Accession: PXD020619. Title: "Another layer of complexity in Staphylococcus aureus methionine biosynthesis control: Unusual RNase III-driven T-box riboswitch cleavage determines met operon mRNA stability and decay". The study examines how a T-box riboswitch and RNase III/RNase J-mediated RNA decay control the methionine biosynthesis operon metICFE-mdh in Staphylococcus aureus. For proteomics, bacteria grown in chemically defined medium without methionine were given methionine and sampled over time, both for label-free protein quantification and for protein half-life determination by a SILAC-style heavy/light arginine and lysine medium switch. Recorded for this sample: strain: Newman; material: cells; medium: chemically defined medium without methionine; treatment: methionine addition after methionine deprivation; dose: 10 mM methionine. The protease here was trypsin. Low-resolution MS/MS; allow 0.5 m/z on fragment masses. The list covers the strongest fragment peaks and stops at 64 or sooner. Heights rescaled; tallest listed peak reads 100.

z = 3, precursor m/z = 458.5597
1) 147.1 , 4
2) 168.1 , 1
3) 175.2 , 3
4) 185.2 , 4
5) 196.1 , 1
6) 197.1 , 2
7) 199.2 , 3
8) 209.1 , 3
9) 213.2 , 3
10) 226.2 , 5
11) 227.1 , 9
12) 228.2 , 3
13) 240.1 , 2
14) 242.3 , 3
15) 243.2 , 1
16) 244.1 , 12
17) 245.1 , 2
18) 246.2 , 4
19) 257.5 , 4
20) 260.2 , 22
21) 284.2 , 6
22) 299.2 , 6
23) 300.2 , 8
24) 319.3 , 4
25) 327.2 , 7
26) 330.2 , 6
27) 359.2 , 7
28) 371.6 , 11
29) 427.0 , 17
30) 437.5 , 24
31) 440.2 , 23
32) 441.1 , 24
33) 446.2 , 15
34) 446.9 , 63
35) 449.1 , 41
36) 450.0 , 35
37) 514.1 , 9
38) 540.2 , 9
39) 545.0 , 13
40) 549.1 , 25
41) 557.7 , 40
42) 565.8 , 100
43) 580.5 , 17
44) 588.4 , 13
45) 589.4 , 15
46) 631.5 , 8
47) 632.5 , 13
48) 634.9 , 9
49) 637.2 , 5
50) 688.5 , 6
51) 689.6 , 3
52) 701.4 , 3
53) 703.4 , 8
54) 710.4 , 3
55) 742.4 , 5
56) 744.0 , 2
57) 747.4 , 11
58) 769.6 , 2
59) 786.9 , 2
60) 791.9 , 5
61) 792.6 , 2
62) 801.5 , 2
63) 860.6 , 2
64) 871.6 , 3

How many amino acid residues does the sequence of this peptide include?
11 amino acid residues.

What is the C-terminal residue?
Lysine, symbol K.

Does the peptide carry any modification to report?
No, there is none to report.

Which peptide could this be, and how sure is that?
DQNRLDQEDLK
Estimated probability: 0.99

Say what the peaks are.
147.1: y1, 227.1: b2-NH3, 242.3: y2-H2O, 244.1: b2, 260.2: y2, 330.2: a3, 557.7: b9²⁺, 565.8: y9²⁺, 632.5: y5, 742.4: b6, 747.4: y6

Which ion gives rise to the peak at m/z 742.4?
The ion observed at m/z 742.4 is b6. It represents the first 6 residues (DQNRLD), charge 1+.

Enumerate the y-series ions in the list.
y1, y2, y5, y6 and y9.

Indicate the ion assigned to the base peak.
m/z 565.8, ion y9²⁺, the last 9 residues (NRLDQEDLK), charge 2+.

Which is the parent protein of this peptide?
Thymidylate kinase (tmk, P65248), residues 148 to 158.